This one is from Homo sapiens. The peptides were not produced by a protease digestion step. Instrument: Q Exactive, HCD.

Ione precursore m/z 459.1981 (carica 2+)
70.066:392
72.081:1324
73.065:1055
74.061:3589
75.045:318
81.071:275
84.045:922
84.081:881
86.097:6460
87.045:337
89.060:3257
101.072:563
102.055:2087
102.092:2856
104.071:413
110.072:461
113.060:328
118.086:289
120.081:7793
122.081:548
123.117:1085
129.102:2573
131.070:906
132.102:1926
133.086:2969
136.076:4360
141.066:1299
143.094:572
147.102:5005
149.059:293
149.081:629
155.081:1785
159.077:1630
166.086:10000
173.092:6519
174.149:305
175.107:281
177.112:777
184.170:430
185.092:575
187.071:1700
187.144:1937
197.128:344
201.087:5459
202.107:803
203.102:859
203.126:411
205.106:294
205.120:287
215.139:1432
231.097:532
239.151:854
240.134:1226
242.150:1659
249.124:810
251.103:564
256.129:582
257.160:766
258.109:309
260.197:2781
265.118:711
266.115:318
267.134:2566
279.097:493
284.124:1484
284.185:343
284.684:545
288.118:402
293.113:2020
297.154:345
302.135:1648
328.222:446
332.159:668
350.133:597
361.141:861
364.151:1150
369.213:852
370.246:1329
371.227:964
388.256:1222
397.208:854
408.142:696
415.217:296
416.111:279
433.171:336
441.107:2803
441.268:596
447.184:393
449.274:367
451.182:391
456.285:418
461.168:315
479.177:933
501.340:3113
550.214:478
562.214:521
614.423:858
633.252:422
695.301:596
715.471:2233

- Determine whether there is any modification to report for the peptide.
  Modifications to report: none.

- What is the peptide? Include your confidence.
  ADYEATTF
Assignment confidence: 99%

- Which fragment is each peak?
  Imm-T = 74.061, Imm-E-H2O = 84.045, Imm-E = 102.055, Imm-F = 120.081, Imm-Y = 136.076, a2 = 159.077, y1 = 166.086, b2 = 187.071, y2-H2O = 249.124, y2 = 267.134, int. EAT-H2O = 284.124, int. EAT = 302.135, b3 = 350.133, int. YEA = 364.151, int. DYE = 408.142, a4 = 451.182, b4-H2O = 461.168, b4 = 479.177, b5 = 550.214, b6-H2O = 633.252

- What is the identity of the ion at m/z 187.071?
  For m/z 187.071, the assignment is b2: the first 2 residues (AD), charge 1+.

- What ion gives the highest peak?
  That's y1 at m/z 166.086, in other words the last residue (F), charge 1+.

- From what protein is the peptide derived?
  Translocon-associated protein subunit gamma (SSR3, Q9UNL2), residues 129 to 136.

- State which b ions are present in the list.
  b2, b3, b4 and b5.